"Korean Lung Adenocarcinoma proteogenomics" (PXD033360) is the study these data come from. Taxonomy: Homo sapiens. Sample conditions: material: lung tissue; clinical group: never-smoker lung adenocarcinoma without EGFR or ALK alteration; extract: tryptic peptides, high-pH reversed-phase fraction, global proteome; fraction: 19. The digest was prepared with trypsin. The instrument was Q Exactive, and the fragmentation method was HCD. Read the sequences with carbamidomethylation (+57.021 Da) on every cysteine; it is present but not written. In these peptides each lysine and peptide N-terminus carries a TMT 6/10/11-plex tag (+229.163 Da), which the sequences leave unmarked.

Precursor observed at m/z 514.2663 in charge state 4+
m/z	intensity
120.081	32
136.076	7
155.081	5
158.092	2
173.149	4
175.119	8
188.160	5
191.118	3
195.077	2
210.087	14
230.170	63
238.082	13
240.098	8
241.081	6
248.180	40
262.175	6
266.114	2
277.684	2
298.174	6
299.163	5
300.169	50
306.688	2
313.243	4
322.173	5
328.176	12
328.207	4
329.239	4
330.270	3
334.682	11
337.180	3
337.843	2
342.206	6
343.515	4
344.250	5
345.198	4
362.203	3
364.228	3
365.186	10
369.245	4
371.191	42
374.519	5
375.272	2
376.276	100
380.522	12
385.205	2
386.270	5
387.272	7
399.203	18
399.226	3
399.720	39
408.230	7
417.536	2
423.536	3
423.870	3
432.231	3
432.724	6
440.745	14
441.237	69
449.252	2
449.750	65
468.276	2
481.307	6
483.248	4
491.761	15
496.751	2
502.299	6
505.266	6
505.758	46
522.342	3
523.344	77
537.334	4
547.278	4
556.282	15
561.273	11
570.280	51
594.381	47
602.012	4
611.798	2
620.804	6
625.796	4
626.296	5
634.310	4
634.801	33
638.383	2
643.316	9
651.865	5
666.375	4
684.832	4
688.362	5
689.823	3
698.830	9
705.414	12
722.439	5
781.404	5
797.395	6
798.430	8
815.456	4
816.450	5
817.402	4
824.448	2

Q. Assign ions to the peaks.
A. {"120.081": "immonium F", "230.170": "whole tag", "262.175": "y2++", "277.684": "b3++", "342.206": "b4++", "376.276": "y1", "386.270": "b1", "399.720": "b5++", "523.344": "y2", "537.334": "b3-NH3", "594.381": "y3", "666.375": "b4-NH3", "705.414": "y4-NH3", "722.439": "y4", "781.404": "b5-NH3", "798.430": "b5"}

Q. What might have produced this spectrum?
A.
1. RPAEDM(ox)EEEQAFK, 90%